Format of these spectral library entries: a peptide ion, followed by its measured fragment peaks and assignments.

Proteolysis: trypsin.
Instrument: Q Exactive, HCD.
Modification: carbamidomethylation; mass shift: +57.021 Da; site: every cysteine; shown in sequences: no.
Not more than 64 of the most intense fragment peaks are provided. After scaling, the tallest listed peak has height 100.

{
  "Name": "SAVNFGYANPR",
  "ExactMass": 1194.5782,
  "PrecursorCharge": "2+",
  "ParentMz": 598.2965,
  "peakList": [[84.081, 12], [86.096, 53], [87.055, 16, "immonium N"], [90.962, 12], [101.071, 19], [110.071, 19], [111.036, 10], [119.081, 17], [120.080, 37, "immonium F"], [129.101, 20], [131.081, 48, "a2"], [136.075, 23, "immonium Y"], [158.093, 14, "y1-NH3"], [159.064, 12], [159.076, 78, "b2"], [175.118, 27, "y1"], [185.164, 28], [201.124, 15], [210.579, 12], [213.123, 27], [214.118, 23, "internal-VN"], [226.153, 12], [234.124, 29], [240.133, 17, "b3-H2O"], [244.166, 27], [244.202, 11], [255.145, 51, "y2-NH3"], [258.143, 20, "b3"], [272.171, 37, "y2"], [291.991, 11], [296.097, 10], [341.421, 11], [364.598, 11], [386.212, 17, "y3"], [402.177, 13], [444.219, 25], [444.275, 25], [444.766, 20], [445.117, 41], [445.251, 24], [445.897, 21], [446.234, 44], [457.250, 39, "y4"], [620.316, 30, "y5"], [677.335, 100, "y6"], [736.333, 13], [824.406, 57, "y7"], [861.425, 13], [938.440, 30, "y8"], [1105.466, 13]]
}
Confidence: very high